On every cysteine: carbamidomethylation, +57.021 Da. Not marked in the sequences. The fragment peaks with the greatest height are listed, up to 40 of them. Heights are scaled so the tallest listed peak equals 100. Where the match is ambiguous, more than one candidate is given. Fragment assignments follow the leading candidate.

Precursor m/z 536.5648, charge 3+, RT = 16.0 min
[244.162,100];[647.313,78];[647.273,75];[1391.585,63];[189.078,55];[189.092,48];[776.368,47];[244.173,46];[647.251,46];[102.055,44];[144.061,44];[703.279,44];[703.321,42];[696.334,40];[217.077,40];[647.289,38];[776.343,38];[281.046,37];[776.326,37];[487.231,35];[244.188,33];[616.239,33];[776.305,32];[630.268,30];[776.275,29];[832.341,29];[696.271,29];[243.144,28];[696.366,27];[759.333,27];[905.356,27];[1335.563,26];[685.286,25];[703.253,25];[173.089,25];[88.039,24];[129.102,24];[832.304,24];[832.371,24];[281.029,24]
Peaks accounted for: 88.039 a1, 102.055 E immonium, 129.102 y1-H2O, 189.092 a2, 217.077 b2, 244.162 y2, 487.231 y4, 630.268 y5-NH3, 647.289 y5, 685.286 b6-H2O, 696.271 y11^2+, 703.279 b6, 776.326 y6, 832.341 b7, 905.356 y7, 1391.585 y11
Peptide matches:
  DTNKDEEECNEPK [90%]
Modifications: only the fixed ones
Elemental formula: C62H98N18O30S
Precursor error: +19.2 ppm
Share of listed intensity explained: 41%
Backbone bonds with an ion: 6 of 12
Observed mass: 1606.673 Da

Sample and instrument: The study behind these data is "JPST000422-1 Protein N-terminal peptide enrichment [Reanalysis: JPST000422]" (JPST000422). Protease for the digest: trypsin. Data were collected on Orbitrap Fusion Lumos.